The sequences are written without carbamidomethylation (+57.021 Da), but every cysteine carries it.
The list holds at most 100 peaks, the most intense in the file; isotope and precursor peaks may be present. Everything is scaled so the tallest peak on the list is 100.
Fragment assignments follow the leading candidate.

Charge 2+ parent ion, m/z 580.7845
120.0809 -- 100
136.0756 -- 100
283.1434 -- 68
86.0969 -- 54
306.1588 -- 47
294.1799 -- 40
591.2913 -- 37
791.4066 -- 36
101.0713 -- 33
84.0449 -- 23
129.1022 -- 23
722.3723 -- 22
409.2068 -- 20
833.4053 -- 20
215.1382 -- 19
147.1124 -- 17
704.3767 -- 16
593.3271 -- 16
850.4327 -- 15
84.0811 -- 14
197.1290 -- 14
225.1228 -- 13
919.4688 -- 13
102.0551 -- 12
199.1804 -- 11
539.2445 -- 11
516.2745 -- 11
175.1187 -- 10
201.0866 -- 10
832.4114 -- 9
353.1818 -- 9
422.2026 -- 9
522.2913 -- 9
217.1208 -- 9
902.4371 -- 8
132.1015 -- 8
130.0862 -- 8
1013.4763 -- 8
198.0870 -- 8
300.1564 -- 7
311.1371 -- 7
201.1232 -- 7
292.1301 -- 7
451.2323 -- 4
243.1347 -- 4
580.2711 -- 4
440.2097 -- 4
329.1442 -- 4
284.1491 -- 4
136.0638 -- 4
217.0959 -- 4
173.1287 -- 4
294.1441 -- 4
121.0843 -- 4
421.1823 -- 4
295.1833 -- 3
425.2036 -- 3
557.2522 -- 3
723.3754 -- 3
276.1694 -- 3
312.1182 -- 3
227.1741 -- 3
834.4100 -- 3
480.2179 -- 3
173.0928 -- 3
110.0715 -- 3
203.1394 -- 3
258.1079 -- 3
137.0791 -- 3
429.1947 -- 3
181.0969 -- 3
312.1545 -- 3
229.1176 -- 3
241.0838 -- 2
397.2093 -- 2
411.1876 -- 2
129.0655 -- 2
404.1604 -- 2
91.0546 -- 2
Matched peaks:
147.1124 y1+
294.1799 y2+
409.2068 y3+
522.2913 y4+
593.3271 y5+
722.3723 y6+
850.4327 y7+
311.1371 b2+
129.1022 y1-H2O+
130.0862 y1-NH3+
276.1694 y2-H2O+
832.4114 y7-H2O+
833.4053 y7-NH3+
421.1823 b3-H2O+
283.1434 a2+
173.0928 internal EA-CO
201.0866 internal EA
201.1232 internal LD-CO
229.1176 internal LD
258.1079 internal QE
292.1301 internal YQ
300.1564 internal ALD
329.1442 internal QEA
429.1947 internal EALD
84.0449 immonium E-H2O
84.0811 immonium K-NH3
86.0969 immonium L/I
101.0713 immonium Q
102.0551 immonium E
120.0809 immonium F
136.0756 immonium Y
121.0843 immonium F isotope
137.0791 immonium Y isotope
284.1491 a2+ isotope
295.1833 y2+ isotope
723.3754 y6+ isotope
834.4100 y7-NH3+ isotope
Call: FYQEALDFK
P(correct): 99%
Mods: none
Calculated mass: 1159.5550 Da
Precursor error: -0.5 ppm
Explained intensity: 65%
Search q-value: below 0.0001
Protein: Aldoketomutase (lguL, Q8DSZ8)
Stretches of unproven order: F1-Y2
Apparently also in the isolation window: ELQSLGLDMR/2 at m/z 581.30, with y1+ 175.1187, b2+ 243.1347, y2+ 306.1588, y5+ 591.2913, y6+ 704.3767, y7+ 791.4066, y8+ 919.4688

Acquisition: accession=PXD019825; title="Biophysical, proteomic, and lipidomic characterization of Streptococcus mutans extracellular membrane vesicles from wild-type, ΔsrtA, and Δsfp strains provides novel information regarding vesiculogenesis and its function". Origin (species): Streptococcus mutans serotype C. Recorded for this sample: material: cytoplasmic membrane; medium: Terleckyj defined medium; genotype: sfp deletion. Proteins were digested with trypsin. For these measurements the instrument was Q Exactive HF.